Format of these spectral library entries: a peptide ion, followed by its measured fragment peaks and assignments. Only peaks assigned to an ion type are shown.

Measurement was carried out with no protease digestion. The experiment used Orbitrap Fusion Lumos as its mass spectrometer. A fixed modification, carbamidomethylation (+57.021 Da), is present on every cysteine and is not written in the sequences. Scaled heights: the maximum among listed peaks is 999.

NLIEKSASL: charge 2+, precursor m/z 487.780
132.102 = 99 = y1, 159.076 = 20 = int. SA, 199.180 = 53 = int. LI-CO, 200.139 = 999 = a2, 201.123 = 44 = y2-H2O, 215.138 = 16 = int. IE-CO,
219.133 = 94 = y2, 227.175 = 14 = int. LI, 228.133 = 291 = b2, 240.133 = 89 = int. EK-H2O, 243.133 = 26 = int. IE, 258.144 = 35 = int. EK,
323.206 = 18 = b3-H2O, 327.165 = 91 = int. EKS-H2O, 341.216 = 105 = b3, 345.175 = 33 = int. EKS, 359.191 = 19 = y4-H2O, 371.229 = 45 = int. IEK,
374.205 = 21 = int. KSAS, 377.202 = 15 = y4, 416.212 = 28 = int. EKSA, 458.257 = 66 = int. IEKS, 505.296 = 205 = y5, 581.330 = 15 = b5-NH3,
616.327 = 234 = y6-H2O, 634.338 = 573 = y6, 685.386 = 17 = b6, 729.411 = 112 = y7-H2O, 738.413 = 24 = b7-H2O, 747.422 = 823 = y7,
756.422 = 19 = b7, 860.503 = 21 = y8
Est. probability: 99%

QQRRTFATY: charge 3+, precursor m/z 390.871
101.070 = 14 = a1, 120.081 = 144 = imm F, 136.075 = 576 = imm Y, 182.081 = 316 = y1, 265.118 = 14 = y2-H2O, 283.127 = 23 = y2,
327.176 = 28 = b5-NH3^2, 400.219 = 33 = b6-H2O^2, 400.711 = 30 = b6-NH3^2, 413.225 = 31 = b3, 569.325 = 35 = b4, 642.376 = 89 = a5,
653.345 = 51 = b5-NH3, 670.370 = 104 = b5, 789.444 = 328 = a6, 800.414 = 66 = b6-NH3, 817.444 = 266 = b6, 860.481 = 999 = a7,
888.476 = 268 = b7, 961.528 = 985 = a8, 971.514 = 320 = b8-H2O, 989.523 = 156 = b8
Est. probability: 99%

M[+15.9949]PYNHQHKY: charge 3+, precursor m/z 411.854
101.071 = 44 = imm Q, 110.071 = 617 = imm H, 136.076 = 999 = imm Y, 181.097 = 51 = b2-CH4SO, 182.081 = 275 = y1, 217.101 = 26 = a2,
293.150 = 81 = y2-NH3, 310.176 = 264 = y2, 394.219 = 56 = int. QHK, 430.207 = 41 = y3-NH3, 447.235 = 263 = y3, 458.204 = 363 = b4-CH4SO,
512.227 = 40 = int. PYNH, 517.227 = 58 = int. NHQH, 522.208 = 41 = b4, 531.279 = 166 = int. HQHK, 543.230 = 32 = int. YNHQ, 557.284 = 70 = y4-H2O,
558.266 = 185 = y4-NH3, 575.295 = 78 = y4, 595.263 = 443 = b5-CH4SO, 640.284 = 64 = int. PYNHQ, 695.328 = 60 = y5-NH3, 712.354 = 217 = y5,
723.322 = 354 = b6-CH4SO, 777.343 = 68 = int. PYNHQH, 809.377 = 285 = y6-NH3, 826.398 = 408 = y6, 860.384 = 169 = b7-CH4SO, 972.432 = 211 = y7-NH3,
988.473 = 205 = b8-CH4SO, 989.460 = 610 = y7, 1069.488 = 85 = y8-NH3, 1086.512 = 280 = y8
Est. probability: 99%